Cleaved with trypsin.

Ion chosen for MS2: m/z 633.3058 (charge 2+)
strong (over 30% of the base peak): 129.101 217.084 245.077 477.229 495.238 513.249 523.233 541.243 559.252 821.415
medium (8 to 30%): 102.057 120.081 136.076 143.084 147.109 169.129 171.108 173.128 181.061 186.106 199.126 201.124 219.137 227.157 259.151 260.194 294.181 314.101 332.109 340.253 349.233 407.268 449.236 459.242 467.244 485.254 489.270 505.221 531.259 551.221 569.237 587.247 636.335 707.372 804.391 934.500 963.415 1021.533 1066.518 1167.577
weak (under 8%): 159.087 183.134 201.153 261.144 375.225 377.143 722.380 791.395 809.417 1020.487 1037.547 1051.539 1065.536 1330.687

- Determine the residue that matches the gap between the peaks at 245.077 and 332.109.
  Gap: 87.032 | Match: serine (S) | Residue mass: 87.032

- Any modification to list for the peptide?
  No, nothing to report.

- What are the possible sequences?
  DESLNAFNDLK
Estimated confidence: 99%
Alternatives: none close

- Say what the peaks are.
  immonium E (102.057) | immonium F (120.081) | y1-H2O (129.101) | a2 (217.084) | b2 (245.077) | y2 (260.194) | b3-H2O (314.101) | b3 (332.109) | y3 (375.225) | internal FND (377.143) | y8-NH3++ (459.242) | y4 (489.270) | y5 (636.335) | y6 (707.372) | y7-NH3 (804.391) | y7 (821.415) | y8 (934.500) | y9 (1021.533)

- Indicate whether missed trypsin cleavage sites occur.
  None.